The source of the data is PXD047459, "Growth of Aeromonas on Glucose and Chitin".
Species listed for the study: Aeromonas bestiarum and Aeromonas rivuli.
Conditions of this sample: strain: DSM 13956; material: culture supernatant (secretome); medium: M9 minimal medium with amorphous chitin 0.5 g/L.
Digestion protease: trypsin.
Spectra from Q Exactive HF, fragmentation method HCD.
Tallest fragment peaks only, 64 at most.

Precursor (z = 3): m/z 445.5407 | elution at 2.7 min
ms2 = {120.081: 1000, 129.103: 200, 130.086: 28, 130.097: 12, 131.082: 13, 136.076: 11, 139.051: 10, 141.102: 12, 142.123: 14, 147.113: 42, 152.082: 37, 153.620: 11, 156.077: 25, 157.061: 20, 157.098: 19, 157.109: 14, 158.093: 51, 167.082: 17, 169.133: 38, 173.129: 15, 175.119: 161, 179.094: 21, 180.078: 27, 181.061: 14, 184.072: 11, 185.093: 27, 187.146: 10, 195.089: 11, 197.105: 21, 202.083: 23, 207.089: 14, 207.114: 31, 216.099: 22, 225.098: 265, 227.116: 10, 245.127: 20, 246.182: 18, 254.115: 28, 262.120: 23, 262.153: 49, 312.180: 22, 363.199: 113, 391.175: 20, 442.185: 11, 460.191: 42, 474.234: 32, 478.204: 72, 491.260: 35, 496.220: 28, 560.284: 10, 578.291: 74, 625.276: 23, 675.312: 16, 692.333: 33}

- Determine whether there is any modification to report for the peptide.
  The answer is no.

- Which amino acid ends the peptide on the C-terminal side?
  R, arginine.

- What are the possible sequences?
  HSPSSFNSQTSR
Est. probability: 0.99

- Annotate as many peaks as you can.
  imm F 120.081, internal-SP-28 157.098, y1-18 157.109, y1-17 158.093, internal-SP-18 167.082, y1 175.119, internal-NS-18 184.072, internal-SP 185.093, a2 197.105, internal-NS 202.083, b2-18 207.089, internal-SQ 216.099, b2 225.098, y2-17 245.127, internal-FN 262.120, y2 262.153, y3 363.199, b4-18 391.175, y4-17 474.234, b5-18 478.204, y4 491.260, b5 496.220, y5-18 560.284, y5 578.291, b6-18 625.276, y6-17 675.312, y6 692.333

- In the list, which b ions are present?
  b2 and b5.

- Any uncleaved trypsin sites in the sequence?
  None.

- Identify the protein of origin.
  Nitroreductase family protein (OB935_07135, A0ABT7PX08, Aeromonas bestiarum), residues 39 to 50; it is shared, with other genes numbering 1.